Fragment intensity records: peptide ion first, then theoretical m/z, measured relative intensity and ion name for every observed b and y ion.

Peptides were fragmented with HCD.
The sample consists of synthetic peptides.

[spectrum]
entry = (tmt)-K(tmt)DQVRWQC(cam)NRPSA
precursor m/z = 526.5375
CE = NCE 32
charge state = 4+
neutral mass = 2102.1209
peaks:
    177.087	18 = y2
    274.140	218 = y3
    294.218	109 = b1++
    351.731	999 = b2++
    362.566	182 = b5+++
    415.760	236 = b3++
    424.592	36 = b6+++
    465.295	127 = b4++
    467.279	164 = b7+++
    520.622	182 = b8+++
    543.345	36 = b5++
    544.284	109 = y5
    558.636	218 = b9+++
    610.670	109 = b10+++
    636.385	54 = b6++
    701.344	581 = y11++
    704.314	182 = y6
    758.857	73 = y12++
    832.373	91 = y7
    1018.452	73 = y8

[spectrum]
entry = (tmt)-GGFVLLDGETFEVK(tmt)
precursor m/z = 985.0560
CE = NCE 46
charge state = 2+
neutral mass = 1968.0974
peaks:
    287.192	160 = b1
    344.213	480 = b2
    376.276	290 = y1
    475.344	150 = y2
    491.282	999 = b3
    590.350	599 = b4
    604.387	40 = y3
    703.434	260 = b5
    751.455	20 = y4
    816.518	50 = b6
    852.503	10 = y5
    931.545	100 = b7
    988.567	20 = b8
    1038.567	10 = y7
    1117.609	20 = b9

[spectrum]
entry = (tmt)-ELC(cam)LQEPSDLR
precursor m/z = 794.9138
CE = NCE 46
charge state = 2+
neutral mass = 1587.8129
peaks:
    175.119	549 = y1
    288.203	999 = y2
    359.213	509 = b1
    403.230	20 = y3
    472.297	260 = b2
    587.315	140 = y5
    632.328	400 = b3
    745.412	100 = b4
    844.416	10 = y7
    873.470	60 = b5
    957.500	20 = y8
    1002.513	20 = b6

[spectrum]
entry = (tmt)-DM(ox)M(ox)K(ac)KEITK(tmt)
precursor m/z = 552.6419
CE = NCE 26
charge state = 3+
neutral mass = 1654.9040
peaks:
    376.276	260 = y1
    469.238	380 = b5++
    477.323	999 = y2
    533.759	549 = b6++
    590.301	220 = b7++
    590.407	290 = y3
    640.825	40 = b8++
    719.450	260 = y4

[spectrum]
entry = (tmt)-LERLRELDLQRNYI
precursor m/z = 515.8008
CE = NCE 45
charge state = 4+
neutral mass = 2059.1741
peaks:
    132.102	120 = y1
    295.165	40 = y2
    299.866	120 = b5+++
    314.703	140 = b3++
    342.880	210 = b6+++
    343.254	190 = b1
    371.245	80 = b4++
    380.575	40 = b7+++
    418.917	999 = b8+++
    449.295	70 = b5++
    456.612	60 = b9+++
    472.297	190 = b2
    499.298	160 = b10+++
    513.817	50 = b6++
    530.302	70 = y12+++
    565.309	70 = y4
    570.359	80 = b7++
    589.346	30 = b12+++
    627.872	250 = b8++
    684.414	50 = b9++
    693.368	230 = y5
    748.443	140 = b10++
    806.452	170 = y6
    921.479	40 = y7

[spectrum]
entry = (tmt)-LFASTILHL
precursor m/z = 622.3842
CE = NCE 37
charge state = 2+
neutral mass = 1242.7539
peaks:
    269.161	999 = y2
    343.254	130 = b1
    382.245	70 = y3
    490.323	210 = b2
    556.837	40 = b8++
    561.360	410 = b3
    648.392	130 = b4
    749.440	490 = b5
    862.524	629 = b6
    975.608	350 = b7

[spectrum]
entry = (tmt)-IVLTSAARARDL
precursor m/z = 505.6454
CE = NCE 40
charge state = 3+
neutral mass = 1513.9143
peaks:
    132.102	50 = y1
    247.129	30 = y2
    343.254	420 = b1
    386.725	20 = y7++
    403.230	40 = y3
    442.323	999 = b2
    474.267	130 = y4
    480.765	90 = y9++
    521.335	20 = b8++
    537.307	40 = y10++
    555.407	500 = b3
    586.841	230 = y11++
    656.454	140 = b4
    701.405	30 = y6
    743.486	80 = b5
    814.524	30 = b6
    859.474	30 = y8
    960.522	30 = y9

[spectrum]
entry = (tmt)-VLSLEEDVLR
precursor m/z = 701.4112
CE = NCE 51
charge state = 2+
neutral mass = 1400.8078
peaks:
    175.119	999 = y1
    288.203	130 = y2
    329.239	589 = b1
    387.271	410 = y3
    442.323	330 = b2
    502.298	80 = y4
    529.355	500 = b3
    631.341	50 = y5
    642.439	150 = b4
    760.384	10 = y6
    771.481	140 = b5
    900.524	30 = b6
    960.500	20 = y8
    1015.551	70 = b7
    1073.584	10 = y9